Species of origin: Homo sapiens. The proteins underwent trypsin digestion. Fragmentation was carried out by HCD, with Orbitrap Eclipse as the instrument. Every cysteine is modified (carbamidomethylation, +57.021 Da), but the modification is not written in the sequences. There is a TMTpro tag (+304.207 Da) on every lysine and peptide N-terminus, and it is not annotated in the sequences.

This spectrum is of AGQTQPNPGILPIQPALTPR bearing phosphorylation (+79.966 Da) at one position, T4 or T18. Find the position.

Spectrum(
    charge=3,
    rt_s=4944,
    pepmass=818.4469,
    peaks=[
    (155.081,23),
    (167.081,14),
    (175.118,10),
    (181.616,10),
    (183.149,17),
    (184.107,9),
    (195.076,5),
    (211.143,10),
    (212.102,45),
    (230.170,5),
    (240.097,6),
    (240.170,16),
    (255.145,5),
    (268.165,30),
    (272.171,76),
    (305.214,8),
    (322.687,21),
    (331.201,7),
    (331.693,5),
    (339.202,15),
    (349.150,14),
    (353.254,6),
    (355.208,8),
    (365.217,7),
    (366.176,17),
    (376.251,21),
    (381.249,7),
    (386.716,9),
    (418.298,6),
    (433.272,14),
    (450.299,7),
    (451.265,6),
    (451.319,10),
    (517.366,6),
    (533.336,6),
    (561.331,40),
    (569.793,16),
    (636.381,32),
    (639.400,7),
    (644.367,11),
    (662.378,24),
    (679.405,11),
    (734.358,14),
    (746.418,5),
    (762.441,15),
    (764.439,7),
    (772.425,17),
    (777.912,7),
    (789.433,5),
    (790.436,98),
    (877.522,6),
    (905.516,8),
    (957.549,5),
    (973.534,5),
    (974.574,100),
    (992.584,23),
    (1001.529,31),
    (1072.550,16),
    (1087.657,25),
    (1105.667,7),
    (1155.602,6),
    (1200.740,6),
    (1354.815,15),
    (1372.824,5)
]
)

The signal assigned to b4 at 662.378, b5 at 790.436 and b7 at 1001.529 is compatible with T18 and not with T4. T18 bears the modification, and the peptide is AGQTQPNPGILPIQPALT[+79.9663]PR.

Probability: 99%
What each peak is: 155.081 PG internal, 175.118 y1, 183.149 LP-28 internal, 184.107 PN-28 internal, 211.143 LP internal, 212.102 PN internal, 255.145 y2-17, 268.165 PGI internal, 272.171 y2, 305.214 whole tag, 339.202 PIQ internal, 355.208 y3-98, 366.176 PNPG internal, 376.251 b1, 381.249 PGIL internal, 433.272 b2, 533.336 a3, 561.331 b3, 636.381 y6-98, 644.367 b4-18, 662.378 b4, 734.358 y6, 762.441 a5, 764.439 y7-98, 772.425 b5-18, 790.436 b5, 877.522 y8-98, 973.534 a7, 974.574 y9-98, 1001.529 b7, 1072.550 y9, 1087.657 y10-98, 1155.602 b9, 1200.740 y11-98, 1354.815 y13-98